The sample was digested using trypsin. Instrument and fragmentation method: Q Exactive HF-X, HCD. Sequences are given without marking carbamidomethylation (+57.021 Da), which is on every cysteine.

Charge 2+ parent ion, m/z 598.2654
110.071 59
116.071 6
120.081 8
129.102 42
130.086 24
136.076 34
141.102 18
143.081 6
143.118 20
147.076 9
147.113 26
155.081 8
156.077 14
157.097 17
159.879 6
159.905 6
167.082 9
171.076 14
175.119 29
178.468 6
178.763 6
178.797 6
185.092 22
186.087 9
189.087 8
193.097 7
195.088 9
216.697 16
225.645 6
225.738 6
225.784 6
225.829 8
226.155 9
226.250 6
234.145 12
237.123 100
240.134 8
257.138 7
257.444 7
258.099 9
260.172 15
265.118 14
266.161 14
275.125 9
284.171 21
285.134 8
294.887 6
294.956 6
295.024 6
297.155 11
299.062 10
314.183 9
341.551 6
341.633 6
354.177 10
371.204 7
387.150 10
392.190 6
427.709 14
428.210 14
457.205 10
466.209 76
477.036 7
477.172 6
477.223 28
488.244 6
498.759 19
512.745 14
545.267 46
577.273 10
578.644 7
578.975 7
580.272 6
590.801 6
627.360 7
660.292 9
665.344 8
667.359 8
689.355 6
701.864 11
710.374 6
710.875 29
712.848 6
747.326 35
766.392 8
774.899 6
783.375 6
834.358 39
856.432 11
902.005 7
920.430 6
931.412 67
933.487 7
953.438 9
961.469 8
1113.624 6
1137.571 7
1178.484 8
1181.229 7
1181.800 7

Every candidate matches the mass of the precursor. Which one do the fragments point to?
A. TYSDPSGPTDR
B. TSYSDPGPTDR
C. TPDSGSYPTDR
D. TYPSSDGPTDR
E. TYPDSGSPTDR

TYPSSDGPTDR, labeled D. Tally of matched b and y ions: 6 for A, 4 for B, 2 for C, 9 for D and 6 for E.

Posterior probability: 0.99
What each peak is: 136.076 Imm-Y, 175.119 y1, 237.123 a2, 265.118 b2, 387.150 int(PSSD), 457.205 y9-H2O 2+, 466.209 y9 2+, 488.244 y4, 545.267 y5, 660.292 y6, 747.326 y7, 834.358 y8, 931.412 y9